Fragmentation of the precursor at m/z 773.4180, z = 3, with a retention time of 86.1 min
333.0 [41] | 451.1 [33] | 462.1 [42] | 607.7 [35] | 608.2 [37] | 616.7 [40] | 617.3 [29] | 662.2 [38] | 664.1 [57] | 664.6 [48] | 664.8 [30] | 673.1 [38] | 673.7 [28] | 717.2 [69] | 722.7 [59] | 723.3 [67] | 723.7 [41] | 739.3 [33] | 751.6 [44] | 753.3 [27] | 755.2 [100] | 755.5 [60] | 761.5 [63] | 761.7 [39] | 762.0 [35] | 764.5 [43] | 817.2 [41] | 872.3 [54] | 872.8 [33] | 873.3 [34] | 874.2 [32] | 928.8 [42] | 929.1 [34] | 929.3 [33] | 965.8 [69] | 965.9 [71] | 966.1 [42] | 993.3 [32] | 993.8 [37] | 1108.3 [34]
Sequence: (tmtpro)-DEPTGEVLSLVGK(glut)LEGTR
Reliability: 40%
Fragment annotation:
333.0 [41] y3 | 451.1 [33] unassigned | 462.1 [42] y4 | 607.7 [35] unassigned | 608.2 [37] unassigned | 616.7 [40] b9 2+ | 617.3 [29] unassigned | 662.2 [38] unassigned | 664.1 [57] unassigned | 664.6 [48] unassigned | 664.8 [30] b10-H2O 2+ or b10-NH3 2+ | 673.1 [38] b10 2+ | 673.7 [28] unassigned | 717.2 [69] unassigned | 722.7 [59] unassigned | 723.3 [67] b11 2+ | 723.7 [41] unassigned | 739.3 [33] unassigned | 751.6 [44] b12 2+ | 753.3 [27] unassigned | 755.2 [100] unassigned | 755.5 [60] unassigned | 761.5 [63] unassigned | 761.7 [39] unassigned | 762.0 [35] unassigned | 764.5 [43] unassigned | 817.2 [41] y6 | 872.3 [54] b13 2+ | 872.8 [33] unassigned | 873.3 [34] unassigned | 874.2 [32] unassigned | 928.8 [42] b14 2+ | 929.1 [34] unassigned | 929.3 [33] unassigned | 965.8 [69] unassigned | 965.9 [71] unassigned | 966.1 [42] unassigned | 993.3 [32] unassigned | 993.8 [37] b15 2+ | 1108.3 [34] unassigned

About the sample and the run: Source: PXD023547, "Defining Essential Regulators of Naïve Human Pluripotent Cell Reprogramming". Sample: Homo sapiens. The sample: material: pluripotent stem cell chromatin; extract: anti-PCGF3+5 chromatin immunoprecipitation (RIME). Proteins were proteolysed with trypsin. The instrument in this experiment was Orbitrap Fusion Lumos; ions were fragmented by CID. Fragment masses are of low resolution, good to about 0.5 m/z.